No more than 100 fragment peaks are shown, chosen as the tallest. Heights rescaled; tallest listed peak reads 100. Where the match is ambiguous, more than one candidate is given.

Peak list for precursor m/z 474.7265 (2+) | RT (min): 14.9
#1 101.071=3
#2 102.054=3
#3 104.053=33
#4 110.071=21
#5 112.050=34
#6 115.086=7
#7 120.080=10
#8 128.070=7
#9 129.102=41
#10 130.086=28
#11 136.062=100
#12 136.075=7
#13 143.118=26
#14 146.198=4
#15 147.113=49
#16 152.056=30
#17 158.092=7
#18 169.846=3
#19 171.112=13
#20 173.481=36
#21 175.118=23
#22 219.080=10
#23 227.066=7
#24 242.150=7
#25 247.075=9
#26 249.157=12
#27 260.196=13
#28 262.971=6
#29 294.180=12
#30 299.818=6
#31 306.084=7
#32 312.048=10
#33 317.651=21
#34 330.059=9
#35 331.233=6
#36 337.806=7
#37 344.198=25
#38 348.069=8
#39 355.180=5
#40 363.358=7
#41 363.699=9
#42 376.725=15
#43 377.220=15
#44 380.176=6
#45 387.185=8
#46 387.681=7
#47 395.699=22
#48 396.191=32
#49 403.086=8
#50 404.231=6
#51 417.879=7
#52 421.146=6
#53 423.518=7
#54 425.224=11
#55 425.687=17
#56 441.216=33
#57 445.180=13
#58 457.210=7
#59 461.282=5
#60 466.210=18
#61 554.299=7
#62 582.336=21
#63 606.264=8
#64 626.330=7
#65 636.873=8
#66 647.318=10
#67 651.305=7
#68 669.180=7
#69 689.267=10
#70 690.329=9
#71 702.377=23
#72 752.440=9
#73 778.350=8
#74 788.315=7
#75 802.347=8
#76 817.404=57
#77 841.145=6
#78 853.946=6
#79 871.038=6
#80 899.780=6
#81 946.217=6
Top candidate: MDNQEALK
Match probability: 98%
Modified residues: none
Formula: C38H65N11O15S
Bonds covered: 5 of 7
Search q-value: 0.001
From protein: Peptide methionine sulfoxide reductase MsrB (msrB, T0D5W8)
Precursor neutral mass: 947.438 Da
Fragment matches: y1 +K = 147.11; y2 +L = 260.20; y3 +A = 331.23; y6 +NQE = 702.38; y7 +D = 817.40; b2 +MD = 247.08; b7 = 802.35; y1-H2O = 129.10; y1-NH3 = 130.09; a2 = 219.08; precursor-NH3++ = 466.21; Q immonium = 101.07; E immonium = 102.05; M immonium = 104.05

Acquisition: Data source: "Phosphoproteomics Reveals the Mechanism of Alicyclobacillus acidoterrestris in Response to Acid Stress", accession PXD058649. The sample under study is from Alicyclobacillus acidoterrestris. Protease for the digest: trypsin. Spectra were recorded on Q Exactive HF using HCD fragmentation.